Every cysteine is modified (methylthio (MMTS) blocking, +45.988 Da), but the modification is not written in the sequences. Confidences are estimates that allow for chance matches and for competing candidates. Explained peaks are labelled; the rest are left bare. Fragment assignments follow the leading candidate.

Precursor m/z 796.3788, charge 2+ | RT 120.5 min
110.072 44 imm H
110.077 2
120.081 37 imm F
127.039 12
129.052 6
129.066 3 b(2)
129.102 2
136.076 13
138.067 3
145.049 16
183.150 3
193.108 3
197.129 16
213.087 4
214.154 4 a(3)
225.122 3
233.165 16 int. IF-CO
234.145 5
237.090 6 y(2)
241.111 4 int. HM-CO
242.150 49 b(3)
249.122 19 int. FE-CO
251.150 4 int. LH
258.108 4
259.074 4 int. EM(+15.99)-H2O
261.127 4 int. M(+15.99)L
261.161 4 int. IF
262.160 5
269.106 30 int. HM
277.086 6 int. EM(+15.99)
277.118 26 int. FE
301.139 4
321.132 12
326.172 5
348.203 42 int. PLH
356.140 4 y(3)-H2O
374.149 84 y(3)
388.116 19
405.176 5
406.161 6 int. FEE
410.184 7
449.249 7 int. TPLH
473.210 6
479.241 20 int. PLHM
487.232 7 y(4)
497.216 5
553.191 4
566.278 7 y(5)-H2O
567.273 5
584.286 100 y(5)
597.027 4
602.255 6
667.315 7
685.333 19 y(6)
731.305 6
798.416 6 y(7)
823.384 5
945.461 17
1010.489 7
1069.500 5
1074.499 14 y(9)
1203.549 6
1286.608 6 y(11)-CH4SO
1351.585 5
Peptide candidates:
#1 GAIFEEM(+15.99)LTPLHMS, 99%
Modifications: oxidation on M7
Elemental formula: C70H110N16O22S2
Calculated monoisotopic mass: 1590.7422 Da
Bonds covered: 9 of 13
Neutral mass: 1590.743 Da
Cleavage: one end was not made by the enzyme

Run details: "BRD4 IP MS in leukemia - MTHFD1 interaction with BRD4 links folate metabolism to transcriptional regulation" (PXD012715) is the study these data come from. Origin (species): Homo sapiens. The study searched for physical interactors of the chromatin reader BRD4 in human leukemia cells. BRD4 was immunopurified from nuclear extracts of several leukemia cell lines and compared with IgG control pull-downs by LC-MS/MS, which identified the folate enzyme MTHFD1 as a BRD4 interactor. Proteins were subjected to digestion with trypsin. The spectra come from Q Exactive, and fragmentation was by HCD.